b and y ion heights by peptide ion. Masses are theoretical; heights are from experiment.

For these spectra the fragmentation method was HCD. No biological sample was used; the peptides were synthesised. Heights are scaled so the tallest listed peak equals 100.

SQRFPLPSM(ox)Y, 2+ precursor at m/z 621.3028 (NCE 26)
182.081 | 6.0 y1
216.098 | 3.0 b2
329.117 | 14.0 y2
365.206 | 2.0 b6(2+)
372.199 | 5.0 b3
413.732 | 6.0 b7(2+)
416.149 | 4.0 y3
457.248 | 4.0 b8(2+)
513.201 | 67.0 y4
519.267 | 8.0 b4
530.766 | 13.0 b9(2+)
616.320 | 2.0 b5
626.285 | 2.0 y5
723.338 | 6.0 y6
729.404 | 100.0 b6
826.457 | 2.0 b7
870.407 | 2.0 y7
913.489 | 12.0 b8
1026.508 | 5.0 y8
1060.524 | 4.0 b9

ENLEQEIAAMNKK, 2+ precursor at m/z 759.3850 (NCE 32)
147.113 | 20.9 y1
244.093 | 100.0 b2
275.208 | 15.1 y2
357.177 | 37.2 b3
389.251 | 37.2 y3
486.219 | 14.0 b4
516.779 | 5.8 y9(2+)
520.291 | 39.5 y4
581.300 | 8.1 y10(2+)
591.328 | 57.0 y5
614.278 | 7.0 b5
637.842 | 22.1 y11(2+)
662.365 | 93.0 y6
694.864 | 8.1 y12(2+)
743.321 | 12.8 b6
775.449 | 66.3 y7
856.405 | 3.5 b7
904.492 | 70.9 y8
927.442 | 2.3 b8
998.479 | 9.3 b9
1032.551 | 72.1 y9
1161.593 | 64.0 y10
1274.677 | 18.6 y11

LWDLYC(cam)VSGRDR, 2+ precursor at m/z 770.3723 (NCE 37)
175.119 | 62.0 y1
290.146 | 9.0 y2
300.171 | 34.0 b2
345.188 | 2.0 y6(2+)
415.198 | 100.0 b3
425.203 | 8.0 y7(2+)
503.268 | 3.0 y4
506.735 | 15.0 y8(2+)
528.282 | 6.0 b4
563.277 | 88.0 y9(2+)
590.300 | 8.0 y5
620.791 | 15.0 y10(2+)
689.369 | 5.0 y6
691.345 | 2.0 b5
713.830 | 20.0 y11(2+)
849.400 | 11.0 y7
950.444 | 1.0 b7
1012.463 | 7.0 y8
1125.547 | 3.0 y9
1240.574 | 4.0 y10
1250.599 | 2.0 b10
1365.626 | 10.0 b11

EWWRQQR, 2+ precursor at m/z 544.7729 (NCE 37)
175.119 | 87.1 y1
294.172 | 9.7 y4(2+)
303.178 | 22.6 y2
316.129 | 21.0 b2
387.212 | 22.6 y5(2+)
431.236 | 64.5 y3
480.252 | 100.0 y6(2+)
658.310 | 21.0 b4
773.417 | 4.8 y5
786.368 | 11.3 b5
914.427 | 22.6 b6

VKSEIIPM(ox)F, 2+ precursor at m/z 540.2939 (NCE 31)
166.086 | 10.0 y1
228.171 | 8.0 b2
313.122 | 12.0 y2
335.710 | 1.0 b6(2+)
384.237 | 6.0 b7(2+)
410.174 | 100.0 y3
444.245 | 4.0 b4
523.258 | 9.0 y4
557.329 | 14.0 b5
670.413 | 40.0 b6
767.466 | 2.0 b7
914.502 | 4.0 b8

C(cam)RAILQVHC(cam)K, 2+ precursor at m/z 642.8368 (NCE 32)
147.113 | 6.7 y1
307.143 | 100.0 y2
317.139 | 6.7 b2
371.705 | 6.7 b6(2+)
421.239 | 3.3 b7(2+)
444.202 | 46.7 y3
489.769 | 46.7 b8(2+)
501.260 | 10.0 b4
543.271 | 10.0 y4
569.784 | 33.3 b9(2+)
614.344 | 13.3 b5
671.329 | 3.3 y5
742.403 | 36.7 b6
784.413 | 6.7 y6
841.471 | 76.7 b7
968.535 | 6.7 y8
978.530 | 60.0 b8